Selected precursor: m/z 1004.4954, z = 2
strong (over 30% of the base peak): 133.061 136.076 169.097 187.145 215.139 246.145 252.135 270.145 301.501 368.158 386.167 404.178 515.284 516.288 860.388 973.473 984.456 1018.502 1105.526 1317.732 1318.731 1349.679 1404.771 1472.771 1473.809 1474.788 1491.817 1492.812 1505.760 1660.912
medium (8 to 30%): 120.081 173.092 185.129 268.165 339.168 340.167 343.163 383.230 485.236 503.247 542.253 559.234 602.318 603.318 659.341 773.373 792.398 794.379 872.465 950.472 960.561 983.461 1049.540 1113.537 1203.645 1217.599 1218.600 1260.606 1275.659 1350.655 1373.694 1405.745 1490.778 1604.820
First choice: SGSTAVGVMISPEHVYFIN
Match probability: 0.99
Close rivals: none in contention
Modifications: none
Elemental formula: C90H138N22O28S
Error: -0.5 ppm
Matched intensity: 27%
Protein: Protein phosphatase 1B (PPM1B, A0A8V0ZE41)
Protein positions: 130-148
Neutral mass: 2006.976 Da
Specificity: one end was not made by the enzyme
Residues whose order the peaks leave open: S1-A5, G7-V8, P12-E13, H14-F17
Marked peaks:
133.06,y1
246.15,y2
792.40,y6
1018.50,y8
1105.53,y9
1218.60,y10
1349.68,y11
1505.76,y13
1604.82,y14
404.18,b5
503.25,b6
659.34,b8
386.17,b5-H2O
485.24,b6-H2O
542.25,b7-H2O
120.08,immonium F
136.08,immonium Y

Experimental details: Conditions of this sample: organism: Gallus gallus; fraction: high-pH fraction 7. The sample was digested using trypsin. Fragment spectra were generated by HCD and measured on Q Exactive.